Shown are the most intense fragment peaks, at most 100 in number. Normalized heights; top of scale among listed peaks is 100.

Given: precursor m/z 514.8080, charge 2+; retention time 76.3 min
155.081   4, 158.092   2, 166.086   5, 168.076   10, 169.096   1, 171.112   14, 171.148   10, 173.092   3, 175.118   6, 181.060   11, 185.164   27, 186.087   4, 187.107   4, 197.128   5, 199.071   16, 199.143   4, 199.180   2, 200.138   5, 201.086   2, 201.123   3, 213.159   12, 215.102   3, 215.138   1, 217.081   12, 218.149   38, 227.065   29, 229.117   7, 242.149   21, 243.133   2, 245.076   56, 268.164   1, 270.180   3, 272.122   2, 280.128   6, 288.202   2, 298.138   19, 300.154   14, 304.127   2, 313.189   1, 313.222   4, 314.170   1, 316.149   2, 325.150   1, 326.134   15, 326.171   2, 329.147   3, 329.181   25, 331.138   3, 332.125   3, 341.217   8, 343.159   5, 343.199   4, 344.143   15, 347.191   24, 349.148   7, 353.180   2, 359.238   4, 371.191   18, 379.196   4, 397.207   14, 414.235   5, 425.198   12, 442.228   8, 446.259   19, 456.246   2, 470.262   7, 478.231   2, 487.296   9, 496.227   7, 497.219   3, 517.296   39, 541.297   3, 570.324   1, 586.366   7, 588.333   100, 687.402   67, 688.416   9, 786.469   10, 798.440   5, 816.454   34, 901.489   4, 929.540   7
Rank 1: VLETVQAIR (confidence 99%)
Formula: C45H81N13O14 | Monoisotopic mass: 1027.6026 Da | Error: -1.1 ppm | Share of listed intensity explained: 15% | Bonds covered: 7 of 8 | Protein's organism: Pseudomonas aeruginosa | Measured neutral mass: 1027.601 Da | Order not fixed by the main ion series: E3-T4
Peak labels:
  175.118 y1
  288.202 y2
  359.238 y3
  487.296 y4
  586.366 y5
  816.454 y7
  929.540 y8
  213.159 b2
  158.092 y1-NH3
  798.440 y7-H2O
  185.164 a2
  329.181 internal TVQ
Looks chimeric with: EDVVAAVEAK, 2+, precursor 515.77. Ions: y2 218.149, b2 245.076, b3 344.143, y3 347.191, y4 446.259, y5 517.296, y6 588.333, y7 687.402, y8 786.469, y9 901.489

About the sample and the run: The sample was taken from Pseudomonas aeruginosa PAO1. Proteomic study of how zinc availability affects Pseudomonas aeruginosa, comparing cultures grown in M9 minimal medium with or without 14.2 µM added Zn2+. Strain MPAO1 and a cntM knockout unable to make the zinc-complexing metabolite pseudopaline were used, with biological triplicates analysed by both DDA and DIA. Sample conditions: material: cells; medium: M9 minimal medium; time: 16 h (mid-log phase). Protease used: trypsin. The measurements were made on Q Exactive.